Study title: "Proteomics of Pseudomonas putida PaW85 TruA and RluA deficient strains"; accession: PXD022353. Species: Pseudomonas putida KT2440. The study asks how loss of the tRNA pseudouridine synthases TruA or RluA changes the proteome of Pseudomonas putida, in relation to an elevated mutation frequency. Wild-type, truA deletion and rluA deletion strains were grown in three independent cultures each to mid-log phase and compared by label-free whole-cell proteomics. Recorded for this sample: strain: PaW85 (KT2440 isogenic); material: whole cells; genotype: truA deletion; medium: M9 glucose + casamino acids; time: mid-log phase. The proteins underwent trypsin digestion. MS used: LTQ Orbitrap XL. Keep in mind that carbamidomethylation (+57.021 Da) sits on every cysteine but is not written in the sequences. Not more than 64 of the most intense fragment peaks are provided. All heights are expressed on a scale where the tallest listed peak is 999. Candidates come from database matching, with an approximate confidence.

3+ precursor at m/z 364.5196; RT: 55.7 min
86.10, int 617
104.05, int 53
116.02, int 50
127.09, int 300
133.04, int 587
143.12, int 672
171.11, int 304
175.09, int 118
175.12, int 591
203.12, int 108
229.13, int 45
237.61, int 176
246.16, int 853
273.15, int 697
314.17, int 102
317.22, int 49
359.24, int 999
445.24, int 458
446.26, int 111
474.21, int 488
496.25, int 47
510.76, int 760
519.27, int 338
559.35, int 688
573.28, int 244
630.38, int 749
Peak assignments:
175.12 → y1
246.16 → y2
359.24 → y3
519.27 → y4
445.24 → y7++
510.76 → y8++
474.21 → b4
237.61 → b4++
573.28 → b5
229.13 → y2-NH3
175.09 → a2
86.10 → imm. L/I
104.05 → imm. M
133.04 → imm. C(cam)
Proposed sequence: AMRDVCIAR (firm)
Mods: only the fixed ones | Molecular formula: C43H78N16O13S2 | Monoisotopic mass: 1090.5376 Da | Matched intensity: 62% | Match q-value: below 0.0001 | Order taken from the database: R3-D4
Probably mixed in: VAIEAVK (2+, m/z 365.23): b2 171.11, y3 317.22, y4 446.26, y5 559.35, y6 630.38